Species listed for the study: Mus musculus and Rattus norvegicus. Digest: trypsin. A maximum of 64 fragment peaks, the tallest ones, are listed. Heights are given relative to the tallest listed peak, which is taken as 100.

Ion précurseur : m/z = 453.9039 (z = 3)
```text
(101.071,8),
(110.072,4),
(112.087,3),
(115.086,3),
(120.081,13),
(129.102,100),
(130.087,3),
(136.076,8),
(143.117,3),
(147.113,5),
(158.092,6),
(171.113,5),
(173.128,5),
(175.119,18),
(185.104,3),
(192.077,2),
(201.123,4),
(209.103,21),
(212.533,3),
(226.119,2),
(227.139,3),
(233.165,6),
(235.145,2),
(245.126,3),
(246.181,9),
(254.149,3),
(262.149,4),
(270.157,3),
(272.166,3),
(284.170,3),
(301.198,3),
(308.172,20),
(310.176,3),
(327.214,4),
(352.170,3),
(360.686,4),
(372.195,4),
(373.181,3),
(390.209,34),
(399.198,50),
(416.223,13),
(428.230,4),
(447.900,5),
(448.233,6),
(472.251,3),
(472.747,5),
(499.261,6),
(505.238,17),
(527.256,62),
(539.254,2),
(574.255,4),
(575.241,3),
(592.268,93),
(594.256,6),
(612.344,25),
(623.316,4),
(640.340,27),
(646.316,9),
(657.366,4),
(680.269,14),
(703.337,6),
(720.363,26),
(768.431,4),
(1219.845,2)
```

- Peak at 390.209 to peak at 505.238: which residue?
  With a residue mass of 115.027, aspartate (D) matches the gap of 115.029.

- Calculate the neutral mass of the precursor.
  Applying (m/z − 1.00728) × 3 yields 1358.690 Da.

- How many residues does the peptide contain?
  Residues: 11.

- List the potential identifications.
  [+27.9949]-RVDQLKSDQSR, probability 85%

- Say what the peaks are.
  175.119 [y1 +R] | 262.149 [y2 +S] | 390.209 [y3 +Q] | 505.238 [y4 +D] | 592.268 [y5 +S] | 720.363 [y6 +K] | 360.686 [y6^2] | 185.104 [b1 +[+27.9949]-R] | 284.170 [b2 +V] | 399.198 [b3 +D] | 527.256 [b4 +Q] | 640.340 [b5 +L] | 768.431 [b6 +K] | 428.230 [b7^2 +S] | 158.092 [y1-17] | 245.126 [y2-17] | 372.195 [y3-18] | 373.181 [y3-17] | 574.255 [y5-18] | 575.241 [y5-17] | 703.337 [y6-17] | 352.170 [y6-17^2] | 472.251 [y8-18^2] | 472.747 [y8-17^2] | 623.316 [b5-17] | 499.261 [a4] | 612.344 [a5] | 447.900 [precursor-18^3] | 448.233 [precursor-17^3] | 101.071 [immonium Q] | 112.087 [immonium R-17]

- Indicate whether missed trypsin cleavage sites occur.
  Cleavage was missed after R1 and K6, for a total of 2.

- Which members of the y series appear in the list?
  y1, y2, y3, y4, y5 and y6.

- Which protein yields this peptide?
  Keratin, type II cytoskeletal 1 (KRT1, P04264, Homo sapiens), residues 241 to 251.

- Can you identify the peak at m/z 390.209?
  What appears at m/z 390.209 is y3, namely the last 3 residues (QSR), charge 1+.